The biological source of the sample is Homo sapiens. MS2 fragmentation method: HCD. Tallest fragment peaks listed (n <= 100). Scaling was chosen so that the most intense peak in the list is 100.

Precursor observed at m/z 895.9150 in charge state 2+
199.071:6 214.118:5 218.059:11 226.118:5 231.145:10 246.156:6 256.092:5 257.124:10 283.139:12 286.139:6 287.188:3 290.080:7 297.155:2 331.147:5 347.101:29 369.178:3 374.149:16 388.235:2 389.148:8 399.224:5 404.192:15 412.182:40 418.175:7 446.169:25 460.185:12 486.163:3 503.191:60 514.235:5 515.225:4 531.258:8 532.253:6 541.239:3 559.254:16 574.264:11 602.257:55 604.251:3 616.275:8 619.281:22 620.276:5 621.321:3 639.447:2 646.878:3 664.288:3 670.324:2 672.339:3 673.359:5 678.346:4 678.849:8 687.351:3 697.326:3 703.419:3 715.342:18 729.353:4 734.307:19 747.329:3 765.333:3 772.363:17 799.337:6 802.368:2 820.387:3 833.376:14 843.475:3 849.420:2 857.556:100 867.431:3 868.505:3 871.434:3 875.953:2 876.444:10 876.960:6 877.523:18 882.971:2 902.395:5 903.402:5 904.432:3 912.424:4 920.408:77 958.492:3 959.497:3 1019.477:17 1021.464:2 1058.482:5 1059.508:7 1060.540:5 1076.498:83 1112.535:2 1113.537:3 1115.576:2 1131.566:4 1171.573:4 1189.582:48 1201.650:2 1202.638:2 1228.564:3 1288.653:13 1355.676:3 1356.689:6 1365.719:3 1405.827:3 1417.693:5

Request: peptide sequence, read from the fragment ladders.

The precursor ion at m/z 895.9150 carries charge 2+, so its neutral mass is 1789.815 Da.

y series (read from the C-terminus; start 19.018, water plus a proton):
y2 257.124: +238.106 = possibly H + T
y3 404.192: +147.068 = F
y4 532.253: +128.061 = Q
y5 619.281: +87.028 = S
y6 734.307: +115.026 = D
y7 833.376: +99.069 = V
y8 920.408: +87.032 = S
y9 1019.477: +99.069 = V
y10 1076.498: +57.021 = G
y11 1189.582: +113.084 = L/I
y12 1288.653: +99.071 = V
y13 1417.693: +129.040 = E
From the last y ion to the intact peptide (MH+): 373.13 = a gap, left open

b ions: N-terminus first, starting mass one proton (1.007):
b2 214.118: +213.111 = possibly G + R, or N + V
b3 374.149: +160.031 = C(+57.02)
b4 503.191: +129.042 = E
b5 602.257: +99.066 = V
b6 715.342: +113.085 = L/I
b7 772.363: +57.021 = G
b8 871.434: +99.071 = V

So far the sequence reads {213.111}C[Carbamidomethyl]EVLGVSVDSQF{238.106}, with masses in place of the unread parts. L = Leu or Ile.

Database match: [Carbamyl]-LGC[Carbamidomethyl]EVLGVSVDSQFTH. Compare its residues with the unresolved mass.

213.111: [Carbamyl]-LG, 213.111 by calculation
238.106: TH, 238.107 by calculation
Total: 1789.830 Da calculated, 1789.815 Da from the precursor.

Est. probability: 0.90
Assignments:
214.118 b2+
218.059 internal-GC[Carbamidomethyl]
257.124 y2+
290.080 internal-C[Carbamidomethyl]E
347.101 internal-GC[Carbamidomethyl]E
374.149 b3+
389.148 internal-C[Carbamidomethyl]EV
399.224 internal-EVLG
404.192 y3+
446.169 internal-GC[Carbamidomethyl]EV
503.191 b4+
514.235 y4-H2O+
515.225 y4-NH3+
532.253 y4+
574.264 a5+
602.257 b5+
619.281 y5+
687.351 a6+
697.326 b6-H2O+
715.342 b6+
734.307 y6+
772.363 b7+
833.376 y7+
871.434 b8+
902.395 y8-H2O+
903.402 y8-H2O+ M+1
920.408 y8+
1019.477 y9+
1058.482 y10-H2O+
1076.498 y10+
1171.573 y11-H2O+
1189.582 y11+
1288.653 y12+
1417.693 y13+